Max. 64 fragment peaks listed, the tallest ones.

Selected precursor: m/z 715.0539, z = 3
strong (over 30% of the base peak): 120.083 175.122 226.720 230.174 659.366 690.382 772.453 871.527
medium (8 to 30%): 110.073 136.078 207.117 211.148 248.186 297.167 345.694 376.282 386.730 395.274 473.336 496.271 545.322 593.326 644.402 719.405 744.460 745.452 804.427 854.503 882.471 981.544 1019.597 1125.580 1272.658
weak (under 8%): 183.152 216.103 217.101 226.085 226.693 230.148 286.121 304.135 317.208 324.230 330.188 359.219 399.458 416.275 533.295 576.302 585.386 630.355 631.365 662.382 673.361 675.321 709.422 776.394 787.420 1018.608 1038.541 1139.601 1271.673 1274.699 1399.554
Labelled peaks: 175.122 (y1 +R) | 496.271 (y4 +PSH) | 593.326 (y5 +P) | 297.167 (y5^2) | 690.382 (y6 +P) | 345.694 (y6^2) | 804.427 (y7 +N) | 1038.541 (y9 +SF) | 317.208 (b1 +(+229.16)-S) | 416.275 (b2 +V) | 545.322 (b3 +E) | 659.366 (b4 +N) | 772.453 (b5 +I) | 871.527 (b6 +V) | 1018.608 (b7 +F) | 576.302 (y5-NH3) | 673.361 (y6-NH3) | 854.503 (b6-NH3) | 631.365 (a4) | 744.460 (a5) | 110.073 (imm(H)) | 120.083 (imm(F)) | 230.174 (cleaved tag) | 745.452 (a5 iso1)
Potential peptides: {"(+229.16)-SVENIVFSSFNPPPSHR": 0.99}
Mods: a TMT 6/10/11-plex tag on the N-terminus; Molecular formula: C94[13C]4H148N25[15N]O28; Error: +15.7 ppm; Explained intensity: 63%; Precursor neutral mass: 2142.140 Da; Order not fixed by the main ion series: S9-F10, P14-H16

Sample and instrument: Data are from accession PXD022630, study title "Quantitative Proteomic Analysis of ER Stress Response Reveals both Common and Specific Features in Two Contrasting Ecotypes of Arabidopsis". The specimen is from Arabidopsis thaliana. Experimental condition: material: whole seedlings. The digestion used trypsin. The peptide ions were fragmented by HCD; the mass spectrometer was Q Exactive.